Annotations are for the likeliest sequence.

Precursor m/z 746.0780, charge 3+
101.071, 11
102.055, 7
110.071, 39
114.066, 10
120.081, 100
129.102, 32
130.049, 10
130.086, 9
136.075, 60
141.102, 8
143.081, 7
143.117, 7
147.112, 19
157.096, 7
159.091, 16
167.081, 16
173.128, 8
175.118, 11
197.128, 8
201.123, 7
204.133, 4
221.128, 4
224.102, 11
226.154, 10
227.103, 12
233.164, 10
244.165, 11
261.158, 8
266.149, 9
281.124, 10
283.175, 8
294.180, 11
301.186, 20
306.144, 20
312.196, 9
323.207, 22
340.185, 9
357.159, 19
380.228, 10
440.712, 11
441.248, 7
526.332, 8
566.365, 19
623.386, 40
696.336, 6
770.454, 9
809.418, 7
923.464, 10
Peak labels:
- 102.055: E immonium
- 120.081: F immonium
- 129.102: y1-H2O
- 130.086: y1-NH3
- 147.112: y1
- 226.154: y2-H2O
- 244.165: y2
- 294.180: PVP internal
- 312.196: y5²⁺
- 340.185: PEL internal
- 357.159: b3
- 380.228: PPK[Carbamidomethyl] internal
- 526.332: y4
- 623.386: y5
- 696.336: b6
- 770.454: y6
- 809.418: b7
- 923.464: b9
Matches:
  C[Carbamidomethyl]PVPELLGGPSVFIFPPK[Carbamidomethyl]PK: outside chance
Precursor neutral mass: 2235.212 Da

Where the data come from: Derived from Rattus norvegicus. Sample details: method: nanoLC-MS/MS, data-dependent acquisition, label-free. Protease used: trypsin.